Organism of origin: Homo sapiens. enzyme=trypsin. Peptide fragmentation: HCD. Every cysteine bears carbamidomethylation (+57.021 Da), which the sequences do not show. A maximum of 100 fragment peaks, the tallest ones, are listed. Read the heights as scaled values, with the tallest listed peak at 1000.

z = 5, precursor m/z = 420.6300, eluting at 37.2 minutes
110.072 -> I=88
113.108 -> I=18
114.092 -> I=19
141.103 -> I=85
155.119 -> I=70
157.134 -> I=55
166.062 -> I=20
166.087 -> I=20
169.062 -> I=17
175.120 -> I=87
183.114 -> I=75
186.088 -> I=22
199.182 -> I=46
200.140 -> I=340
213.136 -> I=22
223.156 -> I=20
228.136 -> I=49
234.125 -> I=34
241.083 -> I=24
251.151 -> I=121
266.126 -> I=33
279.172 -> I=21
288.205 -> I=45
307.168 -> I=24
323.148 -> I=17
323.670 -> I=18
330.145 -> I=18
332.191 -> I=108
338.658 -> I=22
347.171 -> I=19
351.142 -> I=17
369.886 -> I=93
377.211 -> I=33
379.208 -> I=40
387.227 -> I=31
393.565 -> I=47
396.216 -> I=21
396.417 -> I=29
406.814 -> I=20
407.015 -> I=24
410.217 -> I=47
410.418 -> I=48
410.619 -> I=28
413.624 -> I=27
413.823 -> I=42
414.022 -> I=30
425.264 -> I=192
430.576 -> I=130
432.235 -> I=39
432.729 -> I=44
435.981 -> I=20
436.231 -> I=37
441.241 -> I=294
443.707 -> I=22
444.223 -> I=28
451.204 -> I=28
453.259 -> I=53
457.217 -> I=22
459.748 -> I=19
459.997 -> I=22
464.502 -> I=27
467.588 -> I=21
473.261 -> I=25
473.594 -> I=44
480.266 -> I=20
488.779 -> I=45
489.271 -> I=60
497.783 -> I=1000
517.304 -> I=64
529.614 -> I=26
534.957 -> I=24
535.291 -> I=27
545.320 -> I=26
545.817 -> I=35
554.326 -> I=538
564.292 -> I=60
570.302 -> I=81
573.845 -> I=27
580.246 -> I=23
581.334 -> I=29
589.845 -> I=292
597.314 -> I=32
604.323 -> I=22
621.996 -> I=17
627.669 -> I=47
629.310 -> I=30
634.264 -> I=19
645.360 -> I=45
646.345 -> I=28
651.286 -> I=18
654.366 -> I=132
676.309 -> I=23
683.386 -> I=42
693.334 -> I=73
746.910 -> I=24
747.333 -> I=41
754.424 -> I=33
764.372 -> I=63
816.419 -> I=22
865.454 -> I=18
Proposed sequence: NILHQ[Deamidated]GQEAILQRYRMK - toss-up / N[Deamidated]ILHQGQEAILQRYRMK - long shot / NILHQGQ[Deamidated]EAILQRYRMK - long shot / NILHQGQEAILQRYRMK via the M+1 peak - long shot
What each peak is (first sequence): 497.78 [y7^2]; 554.33 [y8^2]; 200.14 [a2]; 441.24 [y6^2]; 589.85 [y9^2]; 654.37 [y10^2]; 251.15 [internal LH]; 332.19 [y7^3]; 369.89 [y8^3]; 110.07 [immonium H]; 489.27 [y7-NH3^2]; 228.14 [b2]; 393.57 [y9^3]; 645.36 [y10-H2O^2]; 432.73 [y6-NH3^2]; 545.82 [y8-NH3^2]; 377.21 [y5^2]; 597.31 [y4]; 581.33 [y9-NH3^2]; 746.91 [y12^2]; 186.09 [internal GQ]; 223.16 [internal LH-CO]; 323.67 [b6-H2O^2]